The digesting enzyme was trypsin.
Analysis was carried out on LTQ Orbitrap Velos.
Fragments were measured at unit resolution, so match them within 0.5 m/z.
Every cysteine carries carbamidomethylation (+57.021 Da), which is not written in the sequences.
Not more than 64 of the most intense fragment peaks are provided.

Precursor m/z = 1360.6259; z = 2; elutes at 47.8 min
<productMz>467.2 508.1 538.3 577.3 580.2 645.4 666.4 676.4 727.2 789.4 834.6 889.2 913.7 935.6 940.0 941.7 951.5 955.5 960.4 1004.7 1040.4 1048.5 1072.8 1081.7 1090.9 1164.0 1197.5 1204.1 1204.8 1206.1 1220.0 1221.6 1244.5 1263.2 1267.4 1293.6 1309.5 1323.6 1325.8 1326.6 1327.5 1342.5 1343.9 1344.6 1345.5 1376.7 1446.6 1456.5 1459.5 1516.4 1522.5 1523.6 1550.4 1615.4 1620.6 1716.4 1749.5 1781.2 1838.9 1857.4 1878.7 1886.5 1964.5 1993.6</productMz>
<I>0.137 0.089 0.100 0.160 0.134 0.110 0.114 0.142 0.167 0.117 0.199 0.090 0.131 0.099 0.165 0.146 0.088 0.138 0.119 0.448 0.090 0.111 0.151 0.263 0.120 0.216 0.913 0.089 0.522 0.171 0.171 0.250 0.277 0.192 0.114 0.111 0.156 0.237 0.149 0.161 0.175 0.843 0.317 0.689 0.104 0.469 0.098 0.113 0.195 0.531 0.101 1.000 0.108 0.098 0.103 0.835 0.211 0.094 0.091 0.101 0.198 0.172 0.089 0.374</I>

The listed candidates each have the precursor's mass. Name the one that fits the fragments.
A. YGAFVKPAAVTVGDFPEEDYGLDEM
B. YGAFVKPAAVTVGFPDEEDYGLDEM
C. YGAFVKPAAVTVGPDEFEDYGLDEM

Answer: A, YGAFVKPAAVTVGDFPEEDYGLDEM. The b and y ions that match come to 22 for A, 18 for B and 17 for C.

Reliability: near certain, 99%
Peaks accounted for:
  727.2 y6
  1197.5 y10
  1344.6 y11
  1459.5 y12
  1516.4 y13
  1615.4 y14
  1716.4 y15
  1886.5 y17
  538.3 b5
  666.4 b6
  1004.7 b10
  1204.8 b12
  1376.7 b14
  1523.6 b15
  1620.6 b16
  1878.7 b18
  940.0 b18²⁺
  1993.6 b19
  1164.0 b22²⁺
  1221.6 b23²⁺
  1244.5 b13-NH3
  1345.5 y11 13C